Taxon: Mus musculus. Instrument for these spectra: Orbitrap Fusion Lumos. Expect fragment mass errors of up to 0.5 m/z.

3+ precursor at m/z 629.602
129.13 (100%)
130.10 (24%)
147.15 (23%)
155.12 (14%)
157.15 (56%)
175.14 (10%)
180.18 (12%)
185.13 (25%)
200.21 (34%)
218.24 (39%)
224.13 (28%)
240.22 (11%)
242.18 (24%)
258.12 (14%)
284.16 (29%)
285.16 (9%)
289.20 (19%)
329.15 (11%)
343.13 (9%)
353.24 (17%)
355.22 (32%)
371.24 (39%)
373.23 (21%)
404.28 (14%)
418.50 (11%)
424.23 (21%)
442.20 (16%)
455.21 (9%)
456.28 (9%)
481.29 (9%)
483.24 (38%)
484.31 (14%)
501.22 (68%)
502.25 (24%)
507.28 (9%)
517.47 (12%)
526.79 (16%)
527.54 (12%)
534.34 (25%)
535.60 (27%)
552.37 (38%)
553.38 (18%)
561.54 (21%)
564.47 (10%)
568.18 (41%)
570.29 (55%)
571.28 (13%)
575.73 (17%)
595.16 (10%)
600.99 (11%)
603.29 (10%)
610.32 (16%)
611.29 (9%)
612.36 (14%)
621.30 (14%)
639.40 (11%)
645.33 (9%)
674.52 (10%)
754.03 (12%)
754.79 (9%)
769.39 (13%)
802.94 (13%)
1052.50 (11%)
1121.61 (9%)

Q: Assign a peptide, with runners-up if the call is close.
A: SPGEAKS[Phospho]PGEAKS[Phospho]PGEAK
Posterior probability: 0.98
Also possible: none found

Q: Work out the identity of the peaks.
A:
m/z 129.13: y1-H2O
m/z 501.22: y5
m/z 157.15: a2
m/z 570.29: b6 or y6-H3PO4
m/z 568.18: y16^3 or y17-H3PO4^3
m/z 218.24: y2
m/z 371.24: b4
m/z 552.37: b6-H2O
m/z 200.21: y2-H2O
m/z 224.13: b3-H2O
m/z 185.13: b2
m/z 242.18: b3
m/z 502.25: y5 M+1
m/z 147.15: y1
m/z 561.54: b12-H3PO4^2
m/z 424.23: b5-H2O
m/z 553.38: b6-H2O M+1
m/z 575.73: y11^2
m/z 353.24: b4-H2O
m/z 610.32: b12^2 or y12-H3PO4^2
m/z 442.20: b5
m/z 404.28: y4
m/z 802.94: y16-H3PO4^2
m/z 769.39: y8-H3PO4
m/z 527.54: y10^2
m/z 639.40: b7-H3PO4
m/z 674.52: y13-H3PO4^2
m/z 1121.61: b12-H3PO4

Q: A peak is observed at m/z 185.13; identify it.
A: m/z 185.13 is labelled b2, which refers to the first 2 residues (SP), charge 1+.

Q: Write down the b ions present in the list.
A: b2, b3, b4 and b5.